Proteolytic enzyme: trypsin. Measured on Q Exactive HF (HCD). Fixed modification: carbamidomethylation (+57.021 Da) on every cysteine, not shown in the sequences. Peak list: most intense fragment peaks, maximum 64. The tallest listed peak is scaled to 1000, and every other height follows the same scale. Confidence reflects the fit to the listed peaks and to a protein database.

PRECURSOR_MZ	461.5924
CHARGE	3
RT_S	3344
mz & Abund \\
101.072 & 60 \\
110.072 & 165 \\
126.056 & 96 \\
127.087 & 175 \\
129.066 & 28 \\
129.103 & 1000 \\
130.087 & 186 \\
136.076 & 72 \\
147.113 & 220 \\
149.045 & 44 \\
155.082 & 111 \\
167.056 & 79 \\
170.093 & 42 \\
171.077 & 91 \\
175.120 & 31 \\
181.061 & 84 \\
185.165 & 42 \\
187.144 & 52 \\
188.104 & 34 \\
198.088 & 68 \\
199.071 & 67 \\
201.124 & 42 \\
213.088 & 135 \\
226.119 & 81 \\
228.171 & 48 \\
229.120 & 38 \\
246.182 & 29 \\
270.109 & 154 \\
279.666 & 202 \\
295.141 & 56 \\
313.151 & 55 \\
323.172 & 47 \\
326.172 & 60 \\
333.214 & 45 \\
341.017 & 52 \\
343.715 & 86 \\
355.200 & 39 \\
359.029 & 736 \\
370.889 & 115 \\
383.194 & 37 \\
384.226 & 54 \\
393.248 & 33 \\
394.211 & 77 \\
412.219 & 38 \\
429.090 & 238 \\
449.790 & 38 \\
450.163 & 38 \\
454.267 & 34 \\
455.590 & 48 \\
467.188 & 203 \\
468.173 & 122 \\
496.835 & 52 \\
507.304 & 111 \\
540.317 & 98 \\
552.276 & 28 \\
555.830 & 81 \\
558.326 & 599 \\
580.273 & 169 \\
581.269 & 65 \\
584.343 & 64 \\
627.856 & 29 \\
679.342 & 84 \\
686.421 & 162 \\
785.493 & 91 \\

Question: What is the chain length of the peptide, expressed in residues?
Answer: Peptide length = 14 residues.

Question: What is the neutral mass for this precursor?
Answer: M = (m/z − 1.00728) × 3 = 1381.755 Da.

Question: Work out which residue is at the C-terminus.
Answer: K, that is, lysine.

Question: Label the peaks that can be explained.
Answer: 147.113 [y1], 246.182 [y2], 333.214 [y3], 558.326 [y6], 279.666 [y6^2+], 686.421 [y7], 343.715 [y7^2+], 785.493 [y8], 393.248 [y8^2+], 449.790 [y9^2+], 129.103 [y1-H2O], 130.087 [y1-NH3], 228.171 [y2-H2O], 540.317 [y6-H2O], 199.071 [b2-H2O], 467.188 [b5-H2O], 468.173 [b5-NH3], 580.273 [b6-H2O], 679.342 [b7-H2O], 455.590 [p-H2O^3+], 226.119 [int(PGA)], 313.151 [int(PGAS)], 412.219 [int(PGASV)]

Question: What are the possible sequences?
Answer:
* ESGPNLVKPGASVK 99%

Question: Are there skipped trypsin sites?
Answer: There are none.

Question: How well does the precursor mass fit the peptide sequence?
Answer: Calculated m/z 461.5928 implies an error of -0.8 ppm.

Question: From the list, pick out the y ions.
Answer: y1, y2, y3, y6, y7, y8 and y9.